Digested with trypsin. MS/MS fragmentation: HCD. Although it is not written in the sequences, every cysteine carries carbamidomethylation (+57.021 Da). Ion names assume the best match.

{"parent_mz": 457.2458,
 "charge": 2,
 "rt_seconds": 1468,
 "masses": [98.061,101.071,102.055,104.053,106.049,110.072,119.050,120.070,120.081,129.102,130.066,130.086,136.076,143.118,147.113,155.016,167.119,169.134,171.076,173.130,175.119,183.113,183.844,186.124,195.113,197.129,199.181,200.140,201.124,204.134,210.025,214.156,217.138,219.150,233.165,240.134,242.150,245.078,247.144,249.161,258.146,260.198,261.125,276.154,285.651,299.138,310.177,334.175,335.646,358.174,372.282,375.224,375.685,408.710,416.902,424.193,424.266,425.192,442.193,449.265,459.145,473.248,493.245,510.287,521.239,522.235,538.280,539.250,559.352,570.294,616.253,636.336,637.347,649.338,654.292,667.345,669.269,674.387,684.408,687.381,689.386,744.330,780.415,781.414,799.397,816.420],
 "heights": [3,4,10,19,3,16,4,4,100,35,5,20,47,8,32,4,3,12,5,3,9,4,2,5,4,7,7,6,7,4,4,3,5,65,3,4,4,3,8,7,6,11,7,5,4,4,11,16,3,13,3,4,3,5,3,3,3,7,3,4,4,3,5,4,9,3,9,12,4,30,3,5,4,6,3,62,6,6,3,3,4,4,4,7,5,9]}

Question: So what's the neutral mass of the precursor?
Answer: Applying (m/z − 1.00728) × 2 yields 912.477 Da.

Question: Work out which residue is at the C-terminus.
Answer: Lysine [K].

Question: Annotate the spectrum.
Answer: y1+ at 147.113 | y2+ at 310.177 | y4+ at 570.294 | y4++ at 285.651 | y5+ at 667.345 | y5++ at 334.175 | b2+ at 247.144 | y1-H2O+ at 129.102 | y1-NH3+ at 130.086 | a2+ at 219.150 | internal PP-CO at 167.119 | internal VP-CO at 169.134 | internal PP at 195.113 | internal VP at 197.129 | internal PY at 261.125 | internal PPYY at 521.239 | imm. F at 120.081 | imm. Y at 136.076

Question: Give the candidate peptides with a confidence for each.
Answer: FVPPYYK - 0.95

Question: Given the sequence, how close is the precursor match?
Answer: We calculate m/z 457.2445, so the error is +2.7 ppm.